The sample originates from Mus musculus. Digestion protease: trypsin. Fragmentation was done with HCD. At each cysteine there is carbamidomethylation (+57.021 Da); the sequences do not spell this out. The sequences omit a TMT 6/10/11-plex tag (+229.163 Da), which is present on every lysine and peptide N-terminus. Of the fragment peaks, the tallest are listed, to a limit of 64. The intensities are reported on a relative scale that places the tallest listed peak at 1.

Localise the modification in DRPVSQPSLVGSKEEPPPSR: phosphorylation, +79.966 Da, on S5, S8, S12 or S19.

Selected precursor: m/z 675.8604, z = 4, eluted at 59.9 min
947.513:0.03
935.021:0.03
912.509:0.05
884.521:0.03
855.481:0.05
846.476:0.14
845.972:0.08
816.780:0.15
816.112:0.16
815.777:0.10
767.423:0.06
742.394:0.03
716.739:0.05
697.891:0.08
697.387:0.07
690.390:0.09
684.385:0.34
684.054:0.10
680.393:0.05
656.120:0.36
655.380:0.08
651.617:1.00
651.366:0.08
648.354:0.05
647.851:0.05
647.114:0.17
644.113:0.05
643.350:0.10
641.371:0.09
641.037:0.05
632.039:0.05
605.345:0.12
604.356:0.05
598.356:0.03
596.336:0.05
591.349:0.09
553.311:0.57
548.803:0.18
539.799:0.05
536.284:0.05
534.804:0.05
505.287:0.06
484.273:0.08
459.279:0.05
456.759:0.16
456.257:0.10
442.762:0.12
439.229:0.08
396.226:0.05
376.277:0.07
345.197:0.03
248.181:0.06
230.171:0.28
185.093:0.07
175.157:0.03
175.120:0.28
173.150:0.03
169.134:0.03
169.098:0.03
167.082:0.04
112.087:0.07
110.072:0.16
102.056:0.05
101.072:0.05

The observation of b8++ at 548.803 and b9++ at 605.345 is consistent with S12 and inconsistent with S8. ion(s): b6++ at 456.759, b8++ at 548.803 and b9++ at 605.345 | fits: S12 | does not fit: S5. Judged by y4 at 456.257 and y5 at 553.311, the fit is to S12 and not to S19. The position is S12, as in DRPVSQPSLVGS(+79.97)KEEPPPSR.

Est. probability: 0.99
Peak assignments: {"y1": 175.120, "y4": 456.257, "y5": 553.311, "b1": 345.197, "b3": 598.356, "b6": 912.509, "b6++": 456.759, "b7++": 505.287, "b8++": 548.803, "b9++": 605.345, "y4-NH3": 439.229, "y5-NH3": 536.284, "y10-H3PO4++": 647.851, "y11-H3PO4++": 697.387, "y14-H3PO4++": 845.972, "b2-NH3": 484.273, "b4-NH3": 680.393, "b5-NH3": 767.423, "b8-H2O++": 539.799, "b9-H2O++": 596.336, "a6": 884.521, "p-H3PO4++++": 651.366, "immonium Q": 101.072, "immonium E": 102.056, "immonium R-NH3": 112.087, "intact tag": 230.171, "y10-H3PO4++ iso1": 648.354, "y11-H3PO4++ iso1": 697.891, "y14-H3PO4++ iso1": 846.476}